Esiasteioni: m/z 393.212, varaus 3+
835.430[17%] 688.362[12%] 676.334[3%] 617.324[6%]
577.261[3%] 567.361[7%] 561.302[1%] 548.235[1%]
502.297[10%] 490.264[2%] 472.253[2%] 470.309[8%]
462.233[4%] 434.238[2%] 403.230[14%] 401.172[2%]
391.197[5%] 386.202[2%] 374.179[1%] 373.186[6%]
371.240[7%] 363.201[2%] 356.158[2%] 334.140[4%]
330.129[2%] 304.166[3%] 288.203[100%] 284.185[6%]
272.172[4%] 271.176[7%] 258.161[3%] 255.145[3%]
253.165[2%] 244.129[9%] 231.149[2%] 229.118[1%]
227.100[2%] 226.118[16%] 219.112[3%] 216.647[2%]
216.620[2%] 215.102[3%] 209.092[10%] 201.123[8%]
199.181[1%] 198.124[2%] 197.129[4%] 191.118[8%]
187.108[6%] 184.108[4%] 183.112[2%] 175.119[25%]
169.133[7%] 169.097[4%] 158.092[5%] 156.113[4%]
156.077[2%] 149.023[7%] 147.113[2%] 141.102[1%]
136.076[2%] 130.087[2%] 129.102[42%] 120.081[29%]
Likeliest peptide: KVDAFDDVLR
Posterior probability: 50%
Alternatives: KVDFADDVLR, 30%; KVDAFDVDLR, 15%
These differ by one swap of neighbours.
Fragment assignments under the best match: imm F (120.081), y1-NH3 (158.092), y1 (175.119), internal VD-CO (187.108), internal AF-CO (191.118), internal VD (215.102), internal AF (219.112), y2-NH3 (271.176), y2 (288.203), internal DDV (330.129), internal DAF (334.140), y4 (502.297), b5 (561.302), y5 (617.324), b6 (676.334), y7 (835.430)

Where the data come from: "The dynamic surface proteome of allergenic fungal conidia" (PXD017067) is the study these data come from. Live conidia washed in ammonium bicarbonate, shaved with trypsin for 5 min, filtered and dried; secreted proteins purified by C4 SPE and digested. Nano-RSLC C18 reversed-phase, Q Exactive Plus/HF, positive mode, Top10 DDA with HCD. Recorded for this sample: organism: Alternaria alternata; material: resting conidia. Cleavage enzyme: trypsin.